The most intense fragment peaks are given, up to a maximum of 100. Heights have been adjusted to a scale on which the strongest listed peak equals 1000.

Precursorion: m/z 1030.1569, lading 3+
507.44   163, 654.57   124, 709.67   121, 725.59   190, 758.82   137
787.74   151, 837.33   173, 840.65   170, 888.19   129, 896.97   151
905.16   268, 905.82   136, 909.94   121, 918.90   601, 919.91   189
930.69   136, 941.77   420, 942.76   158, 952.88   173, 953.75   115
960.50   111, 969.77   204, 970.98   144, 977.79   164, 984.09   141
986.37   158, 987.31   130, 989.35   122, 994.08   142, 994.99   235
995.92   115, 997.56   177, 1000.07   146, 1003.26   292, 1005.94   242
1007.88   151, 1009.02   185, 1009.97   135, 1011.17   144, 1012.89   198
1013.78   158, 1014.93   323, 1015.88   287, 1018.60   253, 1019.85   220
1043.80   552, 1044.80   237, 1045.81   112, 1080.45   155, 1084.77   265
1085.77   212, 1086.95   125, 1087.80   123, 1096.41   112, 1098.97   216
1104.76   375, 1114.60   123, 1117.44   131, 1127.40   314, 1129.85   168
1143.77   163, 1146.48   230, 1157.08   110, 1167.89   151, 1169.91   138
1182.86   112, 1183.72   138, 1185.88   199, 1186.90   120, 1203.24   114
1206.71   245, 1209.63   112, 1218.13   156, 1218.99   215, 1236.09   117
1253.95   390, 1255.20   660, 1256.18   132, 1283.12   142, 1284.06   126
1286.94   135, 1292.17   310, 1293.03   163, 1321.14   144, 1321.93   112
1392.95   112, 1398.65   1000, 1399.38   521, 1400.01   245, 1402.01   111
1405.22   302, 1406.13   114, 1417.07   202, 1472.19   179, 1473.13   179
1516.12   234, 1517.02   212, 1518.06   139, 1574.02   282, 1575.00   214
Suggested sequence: LLGLEDSDSLPIYVGDDTTDEDAFNVFK
Assignment confidence: very high, 99%
Formula: C137H206N30O51 | Precursor mass error: +1.3 ppm | Matched intensity: 26% | Bonds covered: 13 of 27 | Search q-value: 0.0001 | Observed mass: 3087.449 Da
Fragment matches: 507.44 y4; 654.57 y5; 725.59 y6; 758.82 b14++; 837.33 y15++; 840.65 y7; 918.90 y16++; 930.69 b9; 952.88 b18++; 969.77 y8; 1003.26 b19++; 1014.93 y18-H2O++; 1043.80 b10; 1044.80 b10 13C; 1080.45 y19++; 1084.77 y9; 1085.77 y9 13C; 1182.86 b22++; 1185.88 y10; 1186.90 y10 13C; 1253.95 b12; 1286.94 y11; 1516.12 b14

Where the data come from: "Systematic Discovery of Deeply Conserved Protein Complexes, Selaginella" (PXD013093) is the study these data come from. Organism of origin: Selaginella moellendorffii. Conditions of this sample: run type: fraction series; material: green tissue; extract: native protein extract, size exclusion chromatography; fraction: SEC fraction 26. Proteins were proteolysed with trypsin. The peptides were measured on Orbitrap Fusion Lumos. The fragment scans are low resolution (about ±0.5 m/z).